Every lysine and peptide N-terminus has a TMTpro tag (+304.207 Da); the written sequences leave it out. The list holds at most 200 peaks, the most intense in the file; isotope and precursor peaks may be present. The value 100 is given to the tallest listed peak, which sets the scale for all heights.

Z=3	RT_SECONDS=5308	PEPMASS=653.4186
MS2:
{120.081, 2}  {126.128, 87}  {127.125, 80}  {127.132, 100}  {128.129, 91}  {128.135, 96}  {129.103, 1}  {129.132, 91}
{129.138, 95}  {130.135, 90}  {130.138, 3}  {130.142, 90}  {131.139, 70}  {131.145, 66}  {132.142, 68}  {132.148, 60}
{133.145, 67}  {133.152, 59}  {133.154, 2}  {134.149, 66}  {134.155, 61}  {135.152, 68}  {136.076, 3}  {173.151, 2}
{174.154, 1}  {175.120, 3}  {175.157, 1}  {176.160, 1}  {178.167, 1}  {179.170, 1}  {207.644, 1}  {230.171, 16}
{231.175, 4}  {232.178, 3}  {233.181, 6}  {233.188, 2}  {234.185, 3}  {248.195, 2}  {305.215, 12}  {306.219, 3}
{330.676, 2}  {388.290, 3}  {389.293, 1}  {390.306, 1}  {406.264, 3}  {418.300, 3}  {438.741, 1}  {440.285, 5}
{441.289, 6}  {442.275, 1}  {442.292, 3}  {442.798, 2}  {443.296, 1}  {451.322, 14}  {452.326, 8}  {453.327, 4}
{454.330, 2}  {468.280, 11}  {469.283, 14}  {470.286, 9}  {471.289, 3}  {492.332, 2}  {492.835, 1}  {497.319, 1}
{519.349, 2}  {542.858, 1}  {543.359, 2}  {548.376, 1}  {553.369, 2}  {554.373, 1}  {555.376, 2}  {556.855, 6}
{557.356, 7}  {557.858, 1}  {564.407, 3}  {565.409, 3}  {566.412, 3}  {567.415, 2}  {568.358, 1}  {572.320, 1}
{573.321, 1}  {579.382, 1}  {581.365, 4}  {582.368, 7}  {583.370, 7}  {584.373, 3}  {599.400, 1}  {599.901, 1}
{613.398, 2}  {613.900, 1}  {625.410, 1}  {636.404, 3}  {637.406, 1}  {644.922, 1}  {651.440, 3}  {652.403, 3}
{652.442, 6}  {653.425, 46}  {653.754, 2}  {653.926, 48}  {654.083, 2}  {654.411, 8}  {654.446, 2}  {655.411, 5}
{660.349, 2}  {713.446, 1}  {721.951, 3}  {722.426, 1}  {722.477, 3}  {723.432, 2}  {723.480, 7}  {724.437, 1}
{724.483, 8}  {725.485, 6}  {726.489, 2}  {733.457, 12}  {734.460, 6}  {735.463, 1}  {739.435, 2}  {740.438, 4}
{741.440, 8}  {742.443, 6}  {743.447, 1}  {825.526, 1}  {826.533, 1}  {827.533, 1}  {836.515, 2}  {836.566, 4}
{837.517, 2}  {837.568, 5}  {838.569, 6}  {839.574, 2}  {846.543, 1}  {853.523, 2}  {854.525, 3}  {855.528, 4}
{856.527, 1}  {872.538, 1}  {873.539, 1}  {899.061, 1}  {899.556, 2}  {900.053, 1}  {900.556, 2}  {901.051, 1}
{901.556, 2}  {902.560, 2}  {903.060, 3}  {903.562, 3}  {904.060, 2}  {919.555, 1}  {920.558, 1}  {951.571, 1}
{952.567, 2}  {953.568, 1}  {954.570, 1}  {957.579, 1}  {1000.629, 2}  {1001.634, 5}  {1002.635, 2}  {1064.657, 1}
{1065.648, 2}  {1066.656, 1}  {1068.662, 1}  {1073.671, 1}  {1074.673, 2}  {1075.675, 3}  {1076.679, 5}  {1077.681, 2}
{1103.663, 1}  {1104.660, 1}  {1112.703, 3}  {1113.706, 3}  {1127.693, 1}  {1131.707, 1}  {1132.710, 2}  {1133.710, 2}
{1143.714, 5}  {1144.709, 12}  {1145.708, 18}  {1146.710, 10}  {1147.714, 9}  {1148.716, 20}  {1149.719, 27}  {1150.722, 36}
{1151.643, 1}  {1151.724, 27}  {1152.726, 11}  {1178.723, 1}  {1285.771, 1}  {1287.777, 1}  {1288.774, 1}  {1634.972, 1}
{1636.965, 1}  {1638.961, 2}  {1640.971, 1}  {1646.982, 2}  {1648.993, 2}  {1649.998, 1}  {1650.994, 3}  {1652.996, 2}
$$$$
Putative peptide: KFVEIPGQK
Estimated confidence: 0.90
Modifications: only the fixed ones
Formula: C73[13C]21H155N15[15N]6O22
Calculated mass: 1957.2182 Da
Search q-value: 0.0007
Species: Mus musculus
Residues whose order the peaks leave open: K1-V3
Fragment ions: {"451.32": "y1", "579.38": "y2", "636.40": "y3", "733.46": "y4", "846.54": "y5", "492.33": "b3^2", "1112.70": "b4", "556.86": "b4^2", "613.40": "b5^2", "957.58": "y6-H2O", "120.08": "F immonium", "305.22": "intact tag", "126.13": "tag reporter", "127.13": "tag reporter", "127.13": "tag reporter", "128.13": "tag reporter", "128.14": "tag reporter", "129.13": "tag reporter", "129.14": "tag reporter", "130.14": "tag reporter", "130.14": "tag reporter", "130.14": "tag reporter", "131.14": "tag reporter", "131.15": "tag reporter", "132.14": "tag reporter", "132.15": "tag reporter", "133.15": "tag reporter", "133.15": "tag reporter", "133.15": "tag reporter", "134.15": "tag reporter", "134.16": "tag reporter", "135.15": "tag reporter", "306.22": "intact tag iso1", "452.33": "y1 iso1", "453.33": "y1 iso2", "454.33": "y1 iso3", "492.84": "b3^2 iso1", "557.36": "b4^2 iso1", "557.86": "b4^2 iso2", "613.90": "b5^2 iso1", "637.41": "y3 iso1", "734.46": "y4 iso1", "735.46": "y4 iso2", "1113.71": "b4 iso1"}

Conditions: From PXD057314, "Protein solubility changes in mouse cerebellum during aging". Sample origin: Mus musculus. The sample: run type: fraction series; material: cerebellum; fraction: 30. The protein sample was treated with trypsin for digestion. These are HCD spectra acquired on Orbitrap Exploris 480.